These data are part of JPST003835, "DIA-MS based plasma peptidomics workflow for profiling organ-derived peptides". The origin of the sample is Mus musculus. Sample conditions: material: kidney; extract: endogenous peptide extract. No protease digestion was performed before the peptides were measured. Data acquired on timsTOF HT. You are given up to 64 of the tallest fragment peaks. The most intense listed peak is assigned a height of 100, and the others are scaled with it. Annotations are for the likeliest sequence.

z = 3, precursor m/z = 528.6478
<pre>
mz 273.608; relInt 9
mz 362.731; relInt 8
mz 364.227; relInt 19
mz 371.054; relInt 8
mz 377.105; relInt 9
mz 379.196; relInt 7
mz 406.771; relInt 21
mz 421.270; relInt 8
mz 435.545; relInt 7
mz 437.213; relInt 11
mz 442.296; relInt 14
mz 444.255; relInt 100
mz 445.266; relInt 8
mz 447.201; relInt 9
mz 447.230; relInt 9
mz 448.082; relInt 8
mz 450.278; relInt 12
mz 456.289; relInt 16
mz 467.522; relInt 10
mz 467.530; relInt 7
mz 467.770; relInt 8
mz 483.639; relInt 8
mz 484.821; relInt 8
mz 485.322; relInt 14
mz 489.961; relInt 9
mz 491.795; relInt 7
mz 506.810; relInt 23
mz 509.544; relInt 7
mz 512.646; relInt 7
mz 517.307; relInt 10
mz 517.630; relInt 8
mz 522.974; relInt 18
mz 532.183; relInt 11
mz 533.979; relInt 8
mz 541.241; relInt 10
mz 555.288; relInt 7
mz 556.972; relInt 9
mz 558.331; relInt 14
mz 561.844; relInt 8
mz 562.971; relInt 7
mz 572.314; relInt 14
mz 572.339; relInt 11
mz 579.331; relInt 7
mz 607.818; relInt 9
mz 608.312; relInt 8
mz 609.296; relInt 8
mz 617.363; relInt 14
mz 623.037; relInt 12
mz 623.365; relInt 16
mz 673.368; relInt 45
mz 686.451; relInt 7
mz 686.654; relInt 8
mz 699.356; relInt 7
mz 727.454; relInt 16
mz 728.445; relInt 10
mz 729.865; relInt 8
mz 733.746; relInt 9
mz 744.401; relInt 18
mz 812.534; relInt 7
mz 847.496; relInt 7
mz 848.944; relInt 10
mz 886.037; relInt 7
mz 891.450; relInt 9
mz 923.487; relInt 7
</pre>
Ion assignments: 444.255: y(4) | 572.314: y(5) | 673.368: y(6) | 744.401: y(7) | 485.322: b(4) | 727.454: b(6) | 364.227: b(6)++ | 456.289: b(8)++ | 506.810: b(9)++ | 555.288: y(5)-NH3 | 561.844: b(10)-H2O++ | 522.974: p-NH3+++
Putative peptide: SKRLLELATQPART, probability 90%
Modifications: none; Chemical formula: C68H122N22O21; Monoisotopic mass: 1582.9155 Da; Precursor mass error: +3.8 ppm; Matched intensity: 38%; Bonds covered: 6 of 13; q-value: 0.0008; Protein match: Transmembrane protein 192 (Tmem192, Q9CXT7); Species: Mus musculus; Precursor neutral mass: 1582.922 Da; Order taken from the database: S1-L4, L5-E6, P11-T14